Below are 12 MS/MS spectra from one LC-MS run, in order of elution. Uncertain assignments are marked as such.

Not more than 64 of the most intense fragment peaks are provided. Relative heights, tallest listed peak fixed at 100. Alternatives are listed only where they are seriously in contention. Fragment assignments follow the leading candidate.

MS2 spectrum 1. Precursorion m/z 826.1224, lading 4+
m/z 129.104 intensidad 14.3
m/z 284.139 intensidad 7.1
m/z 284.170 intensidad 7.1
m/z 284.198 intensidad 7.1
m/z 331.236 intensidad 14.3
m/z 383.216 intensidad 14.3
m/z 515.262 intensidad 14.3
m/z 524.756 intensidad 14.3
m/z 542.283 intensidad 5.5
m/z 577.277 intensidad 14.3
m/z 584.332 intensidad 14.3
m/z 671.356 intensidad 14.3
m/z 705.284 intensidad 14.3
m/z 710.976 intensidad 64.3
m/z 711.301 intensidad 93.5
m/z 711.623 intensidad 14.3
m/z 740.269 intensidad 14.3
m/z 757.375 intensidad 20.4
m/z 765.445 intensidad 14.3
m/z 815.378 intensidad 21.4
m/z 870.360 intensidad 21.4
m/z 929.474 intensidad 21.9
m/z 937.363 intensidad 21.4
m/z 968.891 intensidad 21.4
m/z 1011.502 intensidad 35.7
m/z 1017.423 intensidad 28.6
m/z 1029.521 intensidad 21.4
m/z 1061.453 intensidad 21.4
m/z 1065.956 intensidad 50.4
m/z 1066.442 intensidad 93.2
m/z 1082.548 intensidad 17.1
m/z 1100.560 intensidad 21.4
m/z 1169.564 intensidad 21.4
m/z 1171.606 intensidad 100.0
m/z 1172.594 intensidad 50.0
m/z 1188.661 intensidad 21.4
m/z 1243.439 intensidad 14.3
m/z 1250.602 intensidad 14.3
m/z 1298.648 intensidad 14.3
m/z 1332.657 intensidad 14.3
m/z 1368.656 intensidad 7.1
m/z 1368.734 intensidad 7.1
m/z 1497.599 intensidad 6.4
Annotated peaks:
y3 +ALK 331.236
y7 757.375
y18(2+) 968.891
y19(2+) +P 1017.423
y20(2+) +P 1065.956
y20(3+) 710.976
b7 815.378
b9 +LT 1029.521
b9(2+) 515.262
b10 +A 1100.560
b11 +A 1171.606
y1-H2O 129.104
b9-H2O 1011.502
b10-H2O 1082.548
Peptide: KVENQTDLTAAPPSTAGDDEEDEMSSHDALK
Probability: 0.90
Other possibilities: none in contention
Precursor mass error: +0.9 ppm
Residues whose order the peaks leave open: K1-D7, L8-T9, S14-M24, S25-D28, A29-K31

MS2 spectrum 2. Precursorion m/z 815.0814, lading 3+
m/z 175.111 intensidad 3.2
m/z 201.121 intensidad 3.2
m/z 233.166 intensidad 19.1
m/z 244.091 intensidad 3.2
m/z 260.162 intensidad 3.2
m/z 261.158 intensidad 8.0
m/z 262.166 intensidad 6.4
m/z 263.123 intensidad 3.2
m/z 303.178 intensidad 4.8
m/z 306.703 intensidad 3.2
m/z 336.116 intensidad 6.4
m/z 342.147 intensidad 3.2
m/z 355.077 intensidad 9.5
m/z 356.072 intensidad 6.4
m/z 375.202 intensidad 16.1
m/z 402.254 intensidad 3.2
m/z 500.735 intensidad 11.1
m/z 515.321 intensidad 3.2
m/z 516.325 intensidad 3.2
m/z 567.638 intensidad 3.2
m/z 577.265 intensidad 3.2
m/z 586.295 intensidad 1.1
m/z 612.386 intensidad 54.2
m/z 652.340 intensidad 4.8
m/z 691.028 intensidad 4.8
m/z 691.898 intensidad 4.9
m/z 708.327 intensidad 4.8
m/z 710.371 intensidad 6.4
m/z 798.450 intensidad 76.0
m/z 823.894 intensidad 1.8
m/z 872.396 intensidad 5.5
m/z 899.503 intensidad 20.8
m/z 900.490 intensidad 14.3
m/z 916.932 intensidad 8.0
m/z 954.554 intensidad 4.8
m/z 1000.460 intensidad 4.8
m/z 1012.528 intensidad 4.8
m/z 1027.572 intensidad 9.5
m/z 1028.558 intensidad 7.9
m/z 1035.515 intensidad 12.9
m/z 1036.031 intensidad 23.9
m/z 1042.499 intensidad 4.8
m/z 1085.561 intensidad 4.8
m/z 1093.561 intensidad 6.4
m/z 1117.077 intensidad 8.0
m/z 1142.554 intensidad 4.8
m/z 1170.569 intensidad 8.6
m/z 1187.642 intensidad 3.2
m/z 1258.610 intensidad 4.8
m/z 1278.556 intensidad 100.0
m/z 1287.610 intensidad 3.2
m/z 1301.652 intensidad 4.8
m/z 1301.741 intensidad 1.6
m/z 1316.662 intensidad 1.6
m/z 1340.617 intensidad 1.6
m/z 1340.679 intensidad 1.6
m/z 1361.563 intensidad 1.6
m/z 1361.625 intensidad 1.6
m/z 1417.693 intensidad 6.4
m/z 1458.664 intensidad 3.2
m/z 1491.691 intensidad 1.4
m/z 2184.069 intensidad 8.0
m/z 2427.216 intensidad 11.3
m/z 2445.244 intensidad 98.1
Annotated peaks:
y2 +QR 303.178
y4 +LV 515.321
y5 +P 612.386
y7 +GE 798.450
y8 +T 899.503
y9 +Q 1027.572
b2 +LF 261.158
b3 +N 375.202
b8 954.554
b9 +M 1085.561
b11 +TD 1301.652
a2 233.166
Peptide: LFNPPKKEMTDDQTGEPLVQR
Probability: 0.99
Other possibilities: none in contention
Precursor mass error: +0.4 ppm
Residues whose order the peaks leave open: L1-F2, P4-E8, T10-D11, G15-E16, L18-V19, Q20-R21

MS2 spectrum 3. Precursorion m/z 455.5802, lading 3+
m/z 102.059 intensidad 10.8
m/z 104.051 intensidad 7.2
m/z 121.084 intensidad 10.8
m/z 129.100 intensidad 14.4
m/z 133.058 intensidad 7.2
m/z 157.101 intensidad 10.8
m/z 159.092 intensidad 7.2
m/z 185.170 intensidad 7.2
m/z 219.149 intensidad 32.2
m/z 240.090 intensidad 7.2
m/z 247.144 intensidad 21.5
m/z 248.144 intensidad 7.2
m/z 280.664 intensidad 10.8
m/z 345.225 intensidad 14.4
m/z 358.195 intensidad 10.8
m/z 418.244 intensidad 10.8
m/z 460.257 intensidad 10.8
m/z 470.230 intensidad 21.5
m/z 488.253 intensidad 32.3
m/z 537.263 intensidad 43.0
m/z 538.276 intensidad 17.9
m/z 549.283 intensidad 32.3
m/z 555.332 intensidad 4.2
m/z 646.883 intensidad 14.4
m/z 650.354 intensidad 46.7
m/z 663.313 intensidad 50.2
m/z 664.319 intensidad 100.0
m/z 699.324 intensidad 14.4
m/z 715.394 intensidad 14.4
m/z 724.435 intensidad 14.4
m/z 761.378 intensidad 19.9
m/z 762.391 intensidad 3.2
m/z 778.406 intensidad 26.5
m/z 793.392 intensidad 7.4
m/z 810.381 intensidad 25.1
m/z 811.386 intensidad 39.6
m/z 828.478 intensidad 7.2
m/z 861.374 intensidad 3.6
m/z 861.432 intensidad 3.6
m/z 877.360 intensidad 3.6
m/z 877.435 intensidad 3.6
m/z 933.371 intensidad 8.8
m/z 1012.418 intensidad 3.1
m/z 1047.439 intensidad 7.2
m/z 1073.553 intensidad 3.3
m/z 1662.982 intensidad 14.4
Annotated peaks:
y4 537.263
y5 +I 650.354
y6 +Q 778.406
b4 488.253
b6 +VQ 715.394
b6(2+) 358.195
b7 +I 828.478
y6-NH3 761.378
a4 460.257
M immonium 104.051
Peptide: MKEVVQIFNEK
Probability: 0.90
Other possibilities: none in contention
Precursor mass error: +1.3 ppm
Residues whose order the peaks leave open: M1-V4, F8-K11

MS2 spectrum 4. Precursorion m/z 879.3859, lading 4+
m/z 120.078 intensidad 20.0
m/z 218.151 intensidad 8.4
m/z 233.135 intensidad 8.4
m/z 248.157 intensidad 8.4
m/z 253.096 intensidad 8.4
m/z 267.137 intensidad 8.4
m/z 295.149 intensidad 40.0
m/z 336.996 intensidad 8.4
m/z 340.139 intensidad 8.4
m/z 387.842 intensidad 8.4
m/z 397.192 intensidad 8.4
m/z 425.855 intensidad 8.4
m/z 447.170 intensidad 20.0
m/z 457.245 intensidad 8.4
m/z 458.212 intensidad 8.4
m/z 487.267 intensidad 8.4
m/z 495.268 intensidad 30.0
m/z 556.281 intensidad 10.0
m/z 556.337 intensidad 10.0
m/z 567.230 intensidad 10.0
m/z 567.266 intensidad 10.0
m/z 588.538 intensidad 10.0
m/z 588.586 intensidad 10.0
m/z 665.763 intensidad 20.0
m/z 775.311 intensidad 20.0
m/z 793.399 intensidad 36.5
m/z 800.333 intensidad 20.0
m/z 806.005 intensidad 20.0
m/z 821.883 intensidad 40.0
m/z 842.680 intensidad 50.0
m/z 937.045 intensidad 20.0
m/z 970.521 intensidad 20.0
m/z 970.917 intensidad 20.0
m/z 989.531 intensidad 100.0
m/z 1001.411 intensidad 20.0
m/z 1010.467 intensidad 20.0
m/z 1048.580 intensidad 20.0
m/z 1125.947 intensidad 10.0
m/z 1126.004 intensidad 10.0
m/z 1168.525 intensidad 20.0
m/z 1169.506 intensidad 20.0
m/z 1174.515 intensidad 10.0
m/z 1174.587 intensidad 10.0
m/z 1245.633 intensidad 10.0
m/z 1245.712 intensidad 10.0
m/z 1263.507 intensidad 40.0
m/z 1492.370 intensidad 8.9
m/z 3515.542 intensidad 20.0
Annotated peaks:
y7 793.399
y9 +PV 989.531
y9(2+) 495.268
y11 +GQ 1174.587
y15(2+) 821.883
b2 +FF 295.149
b3 +Y 458.212
b9 1168.525
b16(2+) 1001.411
b21(2+) 1263.507
b21(3+) 842.680
b24(3+) +PVS 937.045
int HD 253.096
F immonium 120.078
Peptide: FFYHDNKDTPEDFTDEHDSGQPVSEETLSK
Probability: 0.90
Other possibilities: none in contention
Precursor mass error: +0.7 ppm
Residues whose order the peaks leave open: H4-T9, P10-D15, H17-S19, G20-Q21, P22-V23, E25-K30

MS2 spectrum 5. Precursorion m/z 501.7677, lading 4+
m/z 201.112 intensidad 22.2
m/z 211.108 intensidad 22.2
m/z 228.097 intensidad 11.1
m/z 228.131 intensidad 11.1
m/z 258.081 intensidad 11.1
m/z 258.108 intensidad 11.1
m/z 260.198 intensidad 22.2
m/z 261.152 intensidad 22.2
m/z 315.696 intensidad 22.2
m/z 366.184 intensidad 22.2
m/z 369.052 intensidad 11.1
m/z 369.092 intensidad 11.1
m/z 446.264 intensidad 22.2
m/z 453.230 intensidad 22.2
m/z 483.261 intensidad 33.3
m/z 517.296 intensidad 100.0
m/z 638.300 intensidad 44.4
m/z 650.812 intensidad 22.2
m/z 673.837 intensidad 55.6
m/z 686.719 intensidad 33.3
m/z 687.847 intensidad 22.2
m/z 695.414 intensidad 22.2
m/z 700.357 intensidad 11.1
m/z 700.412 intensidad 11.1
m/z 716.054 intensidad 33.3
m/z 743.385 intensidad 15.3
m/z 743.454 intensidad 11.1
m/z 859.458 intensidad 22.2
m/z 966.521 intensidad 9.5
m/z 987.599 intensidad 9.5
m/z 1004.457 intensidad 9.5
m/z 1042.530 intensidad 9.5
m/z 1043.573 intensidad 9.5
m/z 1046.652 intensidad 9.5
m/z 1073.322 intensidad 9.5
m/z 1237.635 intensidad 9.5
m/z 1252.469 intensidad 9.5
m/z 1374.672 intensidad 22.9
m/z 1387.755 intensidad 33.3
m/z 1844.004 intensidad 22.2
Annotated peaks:
y2 +LK 260.198
y4 +GE 446.264
y5 +A 517.296
y6(2+) +L 315.696
b11(2+) 638.300
b12 +V 1374.672
b12(2+) 687.847
int AGE 258.108
Peptide: IKEISYMHSEGVLAGELK
Probability: 0.90
Other possibilities: none in contention
Precursor mass error: +1.0 ppm
Residues whose order the peaks leave open: I1-G11, G15-E16, L17-K18

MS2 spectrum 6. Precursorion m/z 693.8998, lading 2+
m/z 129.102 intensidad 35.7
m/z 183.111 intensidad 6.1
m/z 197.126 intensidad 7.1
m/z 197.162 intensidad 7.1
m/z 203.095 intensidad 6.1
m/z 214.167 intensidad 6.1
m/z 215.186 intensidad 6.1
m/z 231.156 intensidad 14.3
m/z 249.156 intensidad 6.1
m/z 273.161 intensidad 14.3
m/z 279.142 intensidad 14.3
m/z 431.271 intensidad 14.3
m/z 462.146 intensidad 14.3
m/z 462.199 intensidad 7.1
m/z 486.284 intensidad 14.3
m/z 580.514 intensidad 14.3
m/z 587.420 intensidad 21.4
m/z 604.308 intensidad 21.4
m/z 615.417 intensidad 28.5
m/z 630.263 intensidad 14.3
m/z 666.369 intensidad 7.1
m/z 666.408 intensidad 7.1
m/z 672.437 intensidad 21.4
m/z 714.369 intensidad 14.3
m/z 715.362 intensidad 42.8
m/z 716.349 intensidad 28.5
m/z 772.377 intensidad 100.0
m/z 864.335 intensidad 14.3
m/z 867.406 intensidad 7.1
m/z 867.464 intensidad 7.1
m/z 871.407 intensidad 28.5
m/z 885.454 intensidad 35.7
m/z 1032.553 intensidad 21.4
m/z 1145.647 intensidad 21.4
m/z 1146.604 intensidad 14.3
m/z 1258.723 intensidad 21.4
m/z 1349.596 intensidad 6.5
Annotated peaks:
y7 715.362
y8 +G 772.377
y9 +I 885.454
b5 615.417
b6 +G 672.437
a5 587.420
Peptide: KIIFIGPPGSAMR
Probability: 0.45
Other possibilities: KILFIGPPGSAMR 0.45

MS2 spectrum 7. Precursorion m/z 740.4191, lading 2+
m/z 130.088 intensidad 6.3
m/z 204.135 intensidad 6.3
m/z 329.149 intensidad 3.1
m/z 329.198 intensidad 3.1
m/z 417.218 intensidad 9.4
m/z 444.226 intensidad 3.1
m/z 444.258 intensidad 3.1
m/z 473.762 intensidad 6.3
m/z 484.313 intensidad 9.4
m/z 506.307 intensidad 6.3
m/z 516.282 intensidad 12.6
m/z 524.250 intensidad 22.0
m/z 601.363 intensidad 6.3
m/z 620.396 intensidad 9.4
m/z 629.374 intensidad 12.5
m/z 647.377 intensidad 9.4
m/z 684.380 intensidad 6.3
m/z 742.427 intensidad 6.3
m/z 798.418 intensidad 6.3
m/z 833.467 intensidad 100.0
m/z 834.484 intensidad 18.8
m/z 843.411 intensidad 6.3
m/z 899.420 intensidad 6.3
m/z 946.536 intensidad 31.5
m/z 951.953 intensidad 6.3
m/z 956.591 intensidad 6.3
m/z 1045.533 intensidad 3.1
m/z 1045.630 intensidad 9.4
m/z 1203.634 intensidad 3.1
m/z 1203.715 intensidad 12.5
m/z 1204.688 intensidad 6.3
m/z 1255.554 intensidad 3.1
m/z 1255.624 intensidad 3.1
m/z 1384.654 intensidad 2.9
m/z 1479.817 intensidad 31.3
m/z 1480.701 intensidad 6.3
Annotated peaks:
y4 524.250
y7 +PVL 833.467
y8 +L 946.536
y9 +V 1045.630
b6 647.377
b9 +PVL 956.591
b4-H2O 417.218
b5-H2O 516.282
b6-H2O 629.374
Peptide: LYGTVLPVLPHDR
Probability: 0.90
Other possibilities: none in contention
Precursor mass error: -0.6 ppm
Residues whose order the peaks leave open: L1-T4, P7-L9, P10-R13

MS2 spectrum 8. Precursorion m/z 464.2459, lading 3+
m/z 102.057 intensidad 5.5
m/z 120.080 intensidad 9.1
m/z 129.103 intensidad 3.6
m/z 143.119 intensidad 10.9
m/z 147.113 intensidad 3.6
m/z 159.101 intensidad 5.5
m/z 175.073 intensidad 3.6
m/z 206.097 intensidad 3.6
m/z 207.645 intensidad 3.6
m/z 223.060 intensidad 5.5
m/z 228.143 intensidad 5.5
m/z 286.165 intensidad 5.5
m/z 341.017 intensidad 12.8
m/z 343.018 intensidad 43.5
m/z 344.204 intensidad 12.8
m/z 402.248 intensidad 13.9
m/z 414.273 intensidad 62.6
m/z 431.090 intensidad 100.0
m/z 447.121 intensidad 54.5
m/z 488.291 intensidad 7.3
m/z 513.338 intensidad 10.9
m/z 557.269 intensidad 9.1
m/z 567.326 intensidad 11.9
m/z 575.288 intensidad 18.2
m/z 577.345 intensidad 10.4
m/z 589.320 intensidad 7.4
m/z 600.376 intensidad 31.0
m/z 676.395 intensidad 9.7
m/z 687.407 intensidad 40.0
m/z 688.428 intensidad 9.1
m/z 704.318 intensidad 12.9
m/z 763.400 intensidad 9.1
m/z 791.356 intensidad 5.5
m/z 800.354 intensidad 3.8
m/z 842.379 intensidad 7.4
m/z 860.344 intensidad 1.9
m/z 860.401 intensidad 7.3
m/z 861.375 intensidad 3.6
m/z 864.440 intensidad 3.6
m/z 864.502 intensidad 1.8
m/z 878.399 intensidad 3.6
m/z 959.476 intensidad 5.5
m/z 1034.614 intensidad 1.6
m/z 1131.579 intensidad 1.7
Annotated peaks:
y1 +K 147.113
y4 +PGI 414.273
y5 +V 513.338
y6 +S 600.376
y7 +S 687.407
y7(2+) 344.204
b6 575.288
b7 +E 704.318
b8 +S 791.356
b9 +S 878.399
y1-H2O 129.103
b6-H2O 557.269
F immonium 120.080
Peptide: FGLEGAESSVPGIK
Probability: 0.90
Other possibilities: none in contention
Precursor mass error: +1.3 ppm
Residues whose order the peaks leave open: F1-A6, P11-I13

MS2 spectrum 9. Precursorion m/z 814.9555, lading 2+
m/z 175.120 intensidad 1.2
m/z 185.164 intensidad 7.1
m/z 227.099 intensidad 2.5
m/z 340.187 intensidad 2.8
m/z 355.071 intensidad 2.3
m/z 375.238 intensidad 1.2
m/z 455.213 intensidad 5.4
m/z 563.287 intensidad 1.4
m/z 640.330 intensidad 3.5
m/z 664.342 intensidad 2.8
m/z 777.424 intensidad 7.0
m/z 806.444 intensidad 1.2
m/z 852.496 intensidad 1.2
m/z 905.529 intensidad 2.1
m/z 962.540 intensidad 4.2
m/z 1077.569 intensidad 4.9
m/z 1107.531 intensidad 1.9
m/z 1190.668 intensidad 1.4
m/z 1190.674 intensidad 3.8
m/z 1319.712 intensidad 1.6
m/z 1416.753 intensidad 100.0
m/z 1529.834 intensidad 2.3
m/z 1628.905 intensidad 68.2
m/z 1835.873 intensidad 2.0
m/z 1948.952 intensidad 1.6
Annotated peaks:
y1 +R 175.120
y11 1190.668
y12 +E 1319.712
y13 +P 1416.753
y14 +I 1529.834
a2 185.164
prec-NH3(2+) 806.444
prec 1628.905
int IPE 340.187
Peptide: VIPEMLTTSNGVLVR
Probability: 0.90
Other possibilities: none in contention
Precursor mass error: -0.2 ppm
Residues whose order the peaks leave open: M5-V14

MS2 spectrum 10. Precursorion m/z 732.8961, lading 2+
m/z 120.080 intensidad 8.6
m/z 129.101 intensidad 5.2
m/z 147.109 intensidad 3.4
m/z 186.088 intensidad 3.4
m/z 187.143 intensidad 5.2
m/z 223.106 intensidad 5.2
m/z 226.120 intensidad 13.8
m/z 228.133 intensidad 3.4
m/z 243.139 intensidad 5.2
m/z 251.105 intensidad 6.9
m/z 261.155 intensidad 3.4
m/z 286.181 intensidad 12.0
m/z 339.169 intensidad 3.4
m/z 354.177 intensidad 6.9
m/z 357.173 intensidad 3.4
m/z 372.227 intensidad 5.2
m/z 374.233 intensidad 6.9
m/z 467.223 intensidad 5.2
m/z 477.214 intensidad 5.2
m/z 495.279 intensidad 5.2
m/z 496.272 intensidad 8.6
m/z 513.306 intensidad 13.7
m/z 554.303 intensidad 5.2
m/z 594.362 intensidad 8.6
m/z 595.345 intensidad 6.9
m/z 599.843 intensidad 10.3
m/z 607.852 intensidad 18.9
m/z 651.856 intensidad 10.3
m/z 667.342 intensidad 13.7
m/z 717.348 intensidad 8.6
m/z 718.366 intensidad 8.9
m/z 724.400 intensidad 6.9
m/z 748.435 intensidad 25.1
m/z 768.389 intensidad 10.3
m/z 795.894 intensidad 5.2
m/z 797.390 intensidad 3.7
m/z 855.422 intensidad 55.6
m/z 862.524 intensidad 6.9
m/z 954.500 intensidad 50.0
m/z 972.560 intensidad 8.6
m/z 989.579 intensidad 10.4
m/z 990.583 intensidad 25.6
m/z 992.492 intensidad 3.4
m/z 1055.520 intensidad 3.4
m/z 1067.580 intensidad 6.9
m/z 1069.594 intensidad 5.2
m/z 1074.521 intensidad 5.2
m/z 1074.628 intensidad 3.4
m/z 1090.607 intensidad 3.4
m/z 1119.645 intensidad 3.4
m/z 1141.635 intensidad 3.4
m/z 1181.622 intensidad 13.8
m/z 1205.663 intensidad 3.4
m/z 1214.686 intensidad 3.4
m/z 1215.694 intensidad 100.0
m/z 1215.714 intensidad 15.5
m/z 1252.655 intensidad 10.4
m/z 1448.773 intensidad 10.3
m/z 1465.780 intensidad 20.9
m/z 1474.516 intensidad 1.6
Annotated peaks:
y2 +NK 261.155
y3 +L 374.233
y7 748.435
y9 +QI 989.579
y11 +PQ 1214.686
y11(2+) 607.852
b2 +YS 251.105
b6 717.348
y1-H2O 129.101
y9-NH3 972.560
b10-NH3 1074.521
a2 223.106
F immonium 120.080
Peptide: YSPQQIGGFILNK
Probability: 0.90
Other possibilities: none in contention
Precursor mass error: +0.3 ppm
Residues whose order the peaks leave open: Y1-S2, P3-Q4, Q5-I6, G7-I10, N12-K13

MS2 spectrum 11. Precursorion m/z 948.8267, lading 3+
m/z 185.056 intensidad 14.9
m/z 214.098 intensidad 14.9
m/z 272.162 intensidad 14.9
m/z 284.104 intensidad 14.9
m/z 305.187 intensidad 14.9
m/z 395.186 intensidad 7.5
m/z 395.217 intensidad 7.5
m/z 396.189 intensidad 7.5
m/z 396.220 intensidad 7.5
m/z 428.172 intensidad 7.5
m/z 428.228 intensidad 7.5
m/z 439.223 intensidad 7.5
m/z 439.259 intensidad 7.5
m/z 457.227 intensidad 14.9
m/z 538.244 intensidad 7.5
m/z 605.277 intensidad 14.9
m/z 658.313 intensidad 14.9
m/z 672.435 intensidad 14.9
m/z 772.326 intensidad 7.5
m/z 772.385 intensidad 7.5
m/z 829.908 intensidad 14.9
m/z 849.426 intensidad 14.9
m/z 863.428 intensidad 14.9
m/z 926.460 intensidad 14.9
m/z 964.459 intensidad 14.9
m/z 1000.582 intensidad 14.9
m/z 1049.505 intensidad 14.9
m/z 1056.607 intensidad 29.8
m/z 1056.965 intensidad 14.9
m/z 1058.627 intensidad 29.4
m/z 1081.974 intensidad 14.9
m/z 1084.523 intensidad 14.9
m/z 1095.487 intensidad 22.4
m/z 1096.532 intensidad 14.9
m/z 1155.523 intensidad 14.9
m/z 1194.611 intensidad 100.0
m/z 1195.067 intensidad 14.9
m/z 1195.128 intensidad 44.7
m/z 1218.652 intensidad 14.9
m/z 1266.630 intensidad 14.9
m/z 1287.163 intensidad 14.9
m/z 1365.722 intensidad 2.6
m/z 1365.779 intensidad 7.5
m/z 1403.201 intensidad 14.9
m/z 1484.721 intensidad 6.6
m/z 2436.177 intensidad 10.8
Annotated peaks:
y3 +ASK 305.187
y12 1365.722
y21(2+) 1194.611
y23(2+) +GQ 1287.163
b3 +TGL 272.162
b5-H2O 439.223
int LDDI 457.227
Peptide: TGLGQPLYYDGVSKVTLDDIKEFASK
Probability: 0.60
Other possibilities: another sequence or form 0.40

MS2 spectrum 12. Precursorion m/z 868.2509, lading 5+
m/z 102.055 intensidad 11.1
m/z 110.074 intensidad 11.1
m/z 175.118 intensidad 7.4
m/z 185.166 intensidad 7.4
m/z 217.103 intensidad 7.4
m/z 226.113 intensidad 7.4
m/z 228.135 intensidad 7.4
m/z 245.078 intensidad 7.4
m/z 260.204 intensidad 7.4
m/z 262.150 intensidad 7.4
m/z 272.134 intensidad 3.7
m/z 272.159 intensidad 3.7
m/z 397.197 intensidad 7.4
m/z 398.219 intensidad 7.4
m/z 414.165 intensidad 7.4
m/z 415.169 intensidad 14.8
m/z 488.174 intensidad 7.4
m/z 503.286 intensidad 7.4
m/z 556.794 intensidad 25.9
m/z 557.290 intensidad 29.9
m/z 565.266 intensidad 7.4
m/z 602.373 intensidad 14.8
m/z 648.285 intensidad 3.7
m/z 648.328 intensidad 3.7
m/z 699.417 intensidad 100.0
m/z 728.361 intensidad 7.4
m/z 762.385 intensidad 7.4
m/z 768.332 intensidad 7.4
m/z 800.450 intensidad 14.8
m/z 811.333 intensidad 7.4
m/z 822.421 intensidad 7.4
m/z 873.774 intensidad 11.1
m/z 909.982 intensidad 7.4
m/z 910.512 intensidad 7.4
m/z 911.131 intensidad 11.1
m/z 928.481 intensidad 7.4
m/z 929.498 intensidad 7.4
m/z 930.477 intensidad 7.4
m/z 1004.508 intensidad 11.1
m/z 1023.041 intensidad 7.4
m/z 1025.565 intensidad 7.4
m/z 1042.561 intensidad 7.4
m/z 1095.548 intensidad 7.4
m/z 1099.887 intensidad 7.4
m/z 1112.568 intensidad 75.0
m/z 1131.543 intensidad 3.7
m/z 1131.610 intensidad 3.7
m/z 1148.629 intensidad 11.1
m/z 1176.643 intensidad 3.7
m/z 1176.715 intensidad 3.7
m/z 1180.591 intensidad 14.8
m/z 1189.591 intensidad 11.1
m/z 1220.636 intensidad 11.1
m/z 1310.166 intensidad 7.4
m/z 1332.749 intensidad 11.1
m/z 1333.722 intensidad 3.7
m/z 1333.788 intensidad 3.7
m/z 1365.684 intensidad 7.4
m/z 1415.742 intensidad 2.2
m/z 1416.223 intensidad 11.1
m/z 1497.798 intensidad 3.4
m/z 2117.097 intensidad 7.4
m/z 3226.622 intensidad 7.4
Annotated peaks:
y1 +R 175.118
y2 +S 262.150
y4 +LQ 503.286
y5 +V 602.373
y6 +P 699.417
y8 +ND 928.481
y10 +PS 1112.568
y10(2+) 556.794
y17(2+) 929.498
b13(2+) 762.385
b24(2+) 1365.684
y10-NH3 1095.548
a2 185.166
int PSND 414.165
int NYH 415.169
E immonium 102.055
Peptide: IVLDKNPENYHAEIEQLAFSPAHLVPGLEPSNDPVLQSR
Probability: 0.90
Other possibilities: none in contention
Precursor mass error: +1.2 ppm
Residues whose order the peaks leave open: I1-E13, I14-A22, H23-L24, V25-E29, P30-S31, N32-D33, L36-Q37

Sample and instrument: Schwanniomyces etchellsii was grown in freshwater-based (YPD) or seawater-based (SW-YPD) medium and sampled at different growth stages. Proteomes were compared to find molecular features behind its halotolerance. Experimental condition: organism: Schwanniomyces etchellsii; strain: CECT 11406; material: yeast cells. The peptides come from proteins digested with trypsin. Instrument of acquisition: TripleTOF 6600+.